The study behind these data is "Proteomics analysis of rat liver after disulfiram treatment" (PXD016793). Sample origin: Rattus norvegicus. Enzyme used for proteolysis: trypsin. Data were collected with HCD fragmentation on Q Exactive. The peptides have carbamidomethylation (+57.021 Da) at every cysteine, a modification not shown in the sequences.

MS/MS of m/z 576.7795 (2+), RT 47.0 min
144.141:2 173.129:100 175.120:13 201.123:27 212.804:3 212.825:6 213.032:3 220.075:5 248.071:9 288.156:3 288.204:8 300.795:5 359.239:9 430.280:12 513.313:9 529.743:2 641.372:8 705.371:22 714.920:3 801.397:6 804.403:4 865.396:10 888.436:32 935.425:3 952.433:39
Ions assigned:
175.120 y1
288.204 y2
359.239 y3
430.280 y4
705.371 y6
865.396 y7
952.433 y8
201.123 b2
288.156 b3
513.313 y5-CH4SO
641.372 y6-CH4SO
888.436 y8-CH4SO
935.425 y8-NH3
173.129 a2
220.075 internal SC-CO
248.071 internal SC
What it could be:
#1 SLSCQM[Oxidation]AALR	99%
PTMs: oxidation on M6
Molecular formula: C45H81N15O16S2
Error: +1.5 ppm
Explained intensity: 90%
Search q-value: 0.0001
Protein match: Asialoglycoprotein receptor 1 (Asgr1, P02706)
Protein positions: 135-144
Protein's organism: Rattus norvegicus
Neutral mass: 1151.544 Da
Stretches of unproven order: S1-L2, Q5-M6